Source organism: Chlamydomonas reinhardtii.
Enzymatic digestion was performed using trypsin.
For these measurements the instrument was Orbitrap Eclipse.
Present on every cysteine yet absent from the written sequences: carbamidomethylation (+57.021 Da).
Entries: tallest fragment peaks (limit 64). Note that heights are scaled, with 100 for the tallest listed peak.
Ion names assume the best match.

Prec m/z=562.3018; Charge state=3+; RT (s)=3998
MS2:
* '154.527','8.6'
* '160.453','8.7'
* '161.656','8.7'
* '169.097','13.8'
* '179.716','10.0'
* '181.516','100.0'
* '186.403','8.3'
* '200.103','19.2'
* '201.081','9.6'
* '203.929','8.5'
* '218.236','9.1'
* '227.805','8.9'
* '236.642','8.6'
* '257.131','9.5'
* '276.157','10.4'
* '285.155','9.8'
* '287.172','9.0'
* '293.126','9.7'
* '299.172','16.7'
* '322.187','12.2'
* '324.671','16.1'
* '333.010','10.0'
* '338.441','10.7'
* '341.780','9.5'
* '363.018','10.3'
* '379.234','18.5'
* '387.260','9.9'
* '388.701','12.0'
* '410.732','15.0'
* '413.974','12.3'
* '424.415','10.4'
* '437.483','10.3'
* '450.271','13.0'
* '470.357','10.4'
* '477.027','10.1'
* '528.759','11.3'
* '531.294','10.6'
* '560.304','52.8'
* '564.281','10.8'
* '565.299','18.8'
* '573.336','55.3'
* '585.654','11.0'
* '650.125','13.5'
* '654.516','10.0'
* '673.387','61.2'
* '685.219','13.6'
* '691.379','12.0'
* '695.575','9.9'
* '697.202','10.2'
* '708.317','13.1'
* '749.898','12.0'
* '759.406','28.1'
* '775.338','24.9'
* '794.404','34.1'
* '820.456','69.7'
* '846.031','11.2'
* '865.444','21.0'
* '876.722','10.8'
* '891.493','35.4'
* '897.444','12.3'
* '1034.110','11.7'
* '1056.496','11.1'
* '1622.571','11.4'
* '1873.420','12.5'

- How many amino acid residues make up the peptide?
  Peptide length = 16 residues.

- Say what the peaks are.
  {"y2 +EK": 276.157, "y5 +NGL": 560.304, "y6 +L": 673.387, "y7 +F": 820.456, "y7^2": 410.732, "y8 +A": 891.493, "b2 +AP": 169.097, "b4 +PL": 379.234, "b5 +A": 450.271, "b6 +D": 565.299, "b8 +TQ": 794.404, "b9 +A": 865.444, "y14-18^2": 749.898, "int. LNG": 285.155}

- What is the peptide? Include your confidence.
  APPLADTQAFLNGLEK
Assignment confidence: 0.99

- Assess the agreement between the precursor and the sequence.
  The expected m/z is 562.3017, making the error +0.2 ppm.

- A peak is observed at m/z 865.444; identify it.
  Ion b9 is the peak at m/z 865.444: the first 9 residues (APPLADTQA), charge 1+.

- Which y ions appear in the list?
  y2, y5, y6, y7 and y8.

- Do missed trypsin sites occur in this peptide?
  None.